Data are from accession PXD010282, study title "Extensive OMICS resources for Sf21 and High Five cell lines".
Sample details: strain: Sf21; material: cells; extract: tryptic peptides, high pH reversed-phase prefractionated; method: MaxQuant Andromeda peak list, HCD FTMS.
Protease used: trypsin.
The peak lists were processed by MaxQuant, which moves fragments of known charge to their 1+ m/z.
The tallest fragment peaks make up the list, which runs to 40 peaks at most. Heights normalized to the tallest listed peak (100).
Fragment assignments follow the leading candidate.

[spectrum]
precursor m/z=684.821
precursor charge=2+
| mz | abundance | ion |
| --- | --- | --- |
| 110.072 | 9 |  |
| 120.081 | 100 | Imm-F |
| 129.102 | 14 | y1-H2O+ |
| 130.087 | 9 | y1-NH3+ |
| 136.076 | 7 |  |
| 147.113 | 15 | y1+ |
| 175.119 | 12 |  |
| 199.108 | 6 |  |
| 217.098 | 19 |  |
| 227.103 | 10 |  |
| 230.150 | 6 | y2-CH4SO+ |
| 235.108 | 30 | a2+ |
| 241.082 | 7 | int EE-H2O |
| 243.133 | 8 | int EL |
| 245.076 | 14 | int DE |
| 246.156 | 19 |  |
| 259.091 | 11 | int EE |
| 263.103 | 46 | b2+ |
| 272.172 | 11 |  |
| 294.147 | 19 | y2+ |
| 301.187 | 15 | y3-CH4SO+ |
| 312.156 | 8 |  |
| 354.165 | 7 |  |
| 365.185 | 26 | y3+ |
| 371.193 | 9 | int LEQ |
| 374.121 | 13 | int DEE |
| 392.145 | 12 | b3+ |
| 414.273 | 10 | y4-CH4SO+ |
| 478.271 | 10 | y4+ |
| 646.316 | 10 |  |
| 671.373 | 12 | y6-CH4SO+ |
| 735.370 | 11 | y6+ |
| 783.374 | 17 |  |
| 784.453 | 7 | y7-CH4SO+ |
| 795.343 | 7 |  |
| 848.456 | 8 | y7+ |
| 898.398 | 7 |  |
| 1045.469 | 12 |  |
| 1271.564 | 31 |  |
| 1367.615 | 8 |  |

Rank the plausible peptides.
#1 FDEELEQIAM[Oxidation]K, probability 0.99

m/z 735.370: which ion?
m/z: 735.370 | Ion: y6+ | Description: the last 6 residues (EQIAMK), charge 1+

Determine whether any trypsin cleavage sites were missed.
Zero missed sites.

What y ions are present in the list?
y1, y2, y3, y4, y6 and y7.

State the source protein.
SFRICE_009937 (SFRICE_009937, A0A2H1VTD9, Spodoptera frugiperda), residues 80 to 90.